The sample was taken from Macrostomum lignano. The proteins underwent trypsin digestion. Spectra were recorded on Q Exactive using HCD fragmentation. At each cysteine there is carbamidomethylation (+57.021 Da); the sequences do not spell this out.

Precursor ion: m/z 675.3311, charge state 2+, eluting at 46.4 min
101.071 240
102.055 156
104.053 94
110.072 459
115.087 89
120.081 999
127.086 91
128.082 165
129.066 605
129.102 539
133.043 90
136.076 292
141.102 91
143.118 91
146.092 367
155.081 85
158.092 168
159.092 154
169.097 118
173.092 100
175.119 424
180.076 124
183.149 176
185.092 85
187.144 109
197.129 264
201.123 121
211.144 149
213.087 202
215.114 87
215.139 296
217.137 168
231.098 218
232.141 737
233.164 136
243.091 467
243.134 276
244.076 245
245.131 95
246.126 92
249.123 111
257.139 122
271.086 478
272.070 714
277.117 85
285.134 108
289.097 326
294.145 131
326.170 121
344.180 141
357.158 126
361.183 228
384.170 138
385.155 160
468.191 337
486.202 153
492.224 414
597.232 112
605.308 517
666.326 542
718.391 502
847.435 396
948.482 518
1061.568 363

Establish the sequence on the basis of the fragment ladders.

Precursor m/z 675.3311, charge 2+, neutral mass 1348.648 Da.

y series read C-terminus first; origin at water plus a proton (19.018):
y1 175.119: +156.101 = R
y2 232.141: +57.022 = G
y3 361.183: +129.042 = E
y4 492.224: +131.041 = M
y5 605.308: +113.084 = L/I
y6 718.391: +113.083 = L/I
y7 847.435: +129.044 = E
y8 948.482: +101.047 = T
y9 1061.568: +113.086 = L/I
The gap from the last y ion to the whole peptide (MH+) is 288.09, which corresponds to a gap (could be C(+57.02) + Q, in either order)

What the steps support is {288.09}LTELLMEGR; they leave the rest open. L = Leu or Ile.

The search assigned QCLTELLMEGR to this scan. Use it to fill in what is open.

288.09 = QC(+57.02) (calculated 288.089)
The whole peptide comes to 1348.648 Da, against 1348.648 measured.

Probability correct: 0.99
Peak labels:
232.14 y2
272.07 b2-NH3
666.33 prec-H2O++
948.48 y8
605.31 y5
718.39 y6
271.09 b2-H2O
175.12 y1
492.22 y4
847.44 y7
1061.57 y9
289.10 b2
215.14 internal LT
243.13 internal EL
197.13 internal LT-H2O
101.07 a1
361.18 y3
231.10 internal TE
213.09 internal TE-H2O
217.14 internal LM-CO
158.09 y1-NH3
385.16 b3-NH3
102.06 immonium E
486.20 b4-NH3
344.18 internal LTE
384.17 b3-H2O
326.17 internal LTE-H2O
187.14 internal LT-CO
245.13 internal LM
104.05 immonium M
133.04 immonium C(cam)
215.11 y2-NH3